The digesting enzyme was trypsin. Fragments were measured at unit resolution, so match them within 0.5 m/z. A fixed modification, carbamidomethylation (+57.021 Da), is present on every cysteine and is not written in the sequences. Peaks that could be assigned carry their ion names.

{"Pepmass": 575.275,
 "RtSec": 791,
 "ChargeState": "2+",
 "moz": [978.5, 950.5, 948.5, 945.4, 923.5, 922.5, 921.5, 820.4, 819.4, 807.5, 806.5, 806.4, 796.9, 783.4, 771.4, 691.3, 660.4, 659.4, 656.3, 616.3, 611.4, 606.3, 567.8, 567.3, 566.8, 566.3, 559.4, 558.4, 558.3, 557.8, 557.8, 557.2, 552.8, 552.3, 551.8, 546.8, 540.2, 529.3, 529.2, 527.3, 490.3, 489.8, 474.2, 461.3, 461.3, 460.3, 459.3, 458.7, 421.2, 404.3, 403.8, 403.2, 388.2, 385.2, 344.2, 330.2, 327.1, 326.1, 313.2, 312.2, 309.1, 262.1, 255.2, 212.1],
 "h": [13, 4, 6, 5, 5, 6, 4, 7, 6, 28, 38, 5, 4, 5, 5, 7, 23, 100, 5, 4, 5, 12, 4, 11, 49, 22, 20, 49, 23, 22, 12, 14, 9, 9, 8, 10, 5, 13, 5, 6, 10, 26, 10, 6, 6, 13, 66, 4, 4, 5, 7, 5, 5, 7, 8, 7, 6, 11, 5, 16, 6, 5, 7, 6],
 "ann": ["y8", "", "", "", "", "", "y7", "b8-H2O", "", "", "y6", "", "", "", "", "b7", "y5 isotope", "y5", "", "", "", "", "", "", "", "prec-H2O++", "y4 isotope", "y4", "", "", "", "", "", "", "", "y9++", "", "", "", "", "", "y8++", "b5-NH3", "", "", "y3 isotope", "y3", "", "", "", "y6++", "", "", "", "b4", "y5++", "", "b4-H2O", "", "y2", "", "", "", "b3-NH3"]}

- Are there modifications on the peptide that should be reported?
  Negative.

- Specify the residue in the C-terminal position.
  The residue is arginine (R).

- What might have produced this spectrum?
  - GNGDFTVFHR (99%)

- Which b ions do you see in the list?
  b4 and b7.